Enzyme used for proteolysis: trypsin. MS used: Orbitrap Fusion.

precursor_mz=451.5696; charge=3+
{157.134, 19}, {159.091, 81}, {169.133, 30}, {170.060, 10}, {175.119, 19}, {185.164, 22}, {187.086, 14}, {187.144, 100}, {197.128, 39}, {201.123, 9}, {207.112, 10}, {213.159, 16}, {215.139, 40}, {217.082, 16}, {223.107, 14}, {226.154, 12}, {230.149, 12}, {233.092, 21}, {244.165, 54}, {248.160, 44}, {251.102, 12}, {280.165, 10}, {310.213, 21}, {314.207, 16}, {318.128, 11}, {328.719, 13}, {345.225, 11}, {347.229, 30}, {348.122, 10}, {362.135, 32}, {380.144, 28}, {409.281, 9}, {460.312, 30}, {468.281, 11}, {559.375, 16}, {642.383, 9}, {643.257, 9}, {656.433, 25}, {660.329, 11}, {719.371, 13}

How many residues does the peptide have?
It contains 11 residues.

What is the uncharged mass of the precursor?
Computed: 1351.687 Da. Method: (m/z − 1.00728) × 3.

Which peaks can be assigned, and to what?
imm. W (159.091) | a2 (223.107) | y2-H2O (230.149) | b2-H2O (233.092) | y2 (248.160) | b2 (251.102) | internal PVI (310.213) | internal IVT (314.207) | y6++ (328.719) | y3 (347.229) | internal SEM (348.122) | b3-H2O (362.135) | b3 (380.144) | internal PVIV (409.281) | y4 (460.312) | y5 (559.375) | y6 (656.433)

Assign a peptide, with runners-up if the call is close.
YSEMWPVIVTK (99%)

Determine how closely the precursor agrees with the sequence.
The m/z calculates to 451.5688, so the error is +1.7 ppm.

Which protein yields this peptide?
Ferredoxin (SPO1419, Q5LTJ5, Ruegeria pomeroyi), residues 73 to 83.

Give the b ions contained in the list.
b2 and b3.

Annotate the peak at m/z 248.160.
You are looking at y2 at m/z 248.160, which corresponds to the last 2 residues (TK), charge 1+.